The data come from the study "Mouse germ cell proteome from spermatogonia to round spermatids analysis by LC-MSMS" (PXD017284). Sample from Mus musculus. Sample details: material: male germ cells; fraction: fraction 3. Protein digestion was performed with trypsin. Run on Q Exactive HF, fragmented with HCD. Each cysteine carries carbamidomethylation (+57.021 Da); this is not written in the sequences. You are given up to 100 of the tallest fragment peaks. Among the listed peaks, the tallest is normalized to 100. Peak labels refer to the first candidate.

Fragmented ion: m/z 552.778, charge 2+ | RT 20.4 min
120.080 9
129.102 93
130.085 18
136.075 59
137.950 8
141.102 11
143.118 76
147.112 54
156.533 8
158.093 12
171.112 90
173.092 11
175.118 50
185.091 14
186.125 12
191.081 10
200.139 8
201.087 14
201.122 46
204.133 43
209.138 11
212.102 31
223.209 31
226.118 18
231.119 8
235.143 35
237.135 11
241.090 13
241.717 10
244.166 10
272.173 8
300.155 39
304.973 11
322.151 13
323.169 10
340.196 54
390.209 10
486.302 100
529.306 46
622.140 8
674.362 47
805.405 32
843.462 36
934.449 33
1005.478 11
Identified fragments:
| m/z | ion |
|---|---|
| 147.11 | y1 |
| 486.30 | y4 |
| 674.36 | y6 |
| 805.41 | y7 |
| 934.45 | y8 |
| 1005.48 | y9 |
| 171.11 | b2 |
| 300.16 | b3 |
| 129.10 | y1-18 |
| 130.09 | y1-17 |
| 143.12 | a2 |
| 340.20 | internal PNK |
Candidates, best first:
#1 VAEMGMPNKK: very strong
Formula: C46H81N13O14S2; Intensity explained: 50%; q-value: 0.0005; Protein's organism: Mus musculus